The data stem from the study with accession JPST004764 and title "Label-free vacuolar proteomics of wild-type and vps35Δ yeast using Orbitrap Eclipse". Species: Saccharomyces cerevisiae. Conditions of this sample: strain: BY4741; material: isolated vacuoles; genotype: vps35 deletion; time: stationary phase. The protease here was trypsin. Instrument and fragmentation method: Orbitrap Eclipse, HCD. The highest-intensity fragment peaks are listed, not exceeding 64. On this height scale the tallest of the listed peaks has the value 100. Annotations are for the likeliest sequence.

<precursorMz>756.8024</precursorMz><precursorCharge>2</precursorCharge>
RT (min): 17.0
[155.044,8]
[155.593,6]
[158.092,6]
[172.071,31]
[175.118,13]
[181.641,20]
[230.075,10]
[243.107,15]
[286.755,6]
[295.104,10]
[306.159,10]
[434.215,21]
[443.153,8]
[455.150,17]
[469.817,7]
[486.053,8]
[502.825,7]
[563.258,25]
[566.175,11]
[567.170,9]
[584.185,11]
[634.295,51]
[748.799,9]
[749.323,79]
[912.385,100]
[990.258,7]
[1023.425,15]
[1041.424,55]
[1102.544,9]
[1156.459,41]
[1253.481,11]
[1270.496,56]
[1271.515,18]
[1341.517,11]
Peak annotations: y1 +R = 175.118 | y2 +M = 306.159 | y3 +Q = 434.215 | y4 +E = 563.258 | y5 +A = 634.295 | y6 +D = 749.323 | y7 +Y = 912.385 | y8 +E = 1041.424 | y9 +D = 1156.459 | y10 +N = 1270.496 | y11 +A = 1341.517 | b2 +GN = 172.071 | b3 +A = 243.107 | y1-NH3 = 158.092 | y8-H2O = 1023.425 | y10-NH3 = 1253.481 | b2-NH3 = 155.044 | b5-NH3 = 455.150 | b6-NH3 = 584.185 | internal ND = 230.075
Candidates:
* GNANDEYDAEQMR (firm)
Intensity explained: 81%
Cleavages seen: 11 of 12
Species: Saccharomyces cerevisiae
Precursor neutral mass: 1511.590 Da
Order not fixed by the main ion series: G1-N2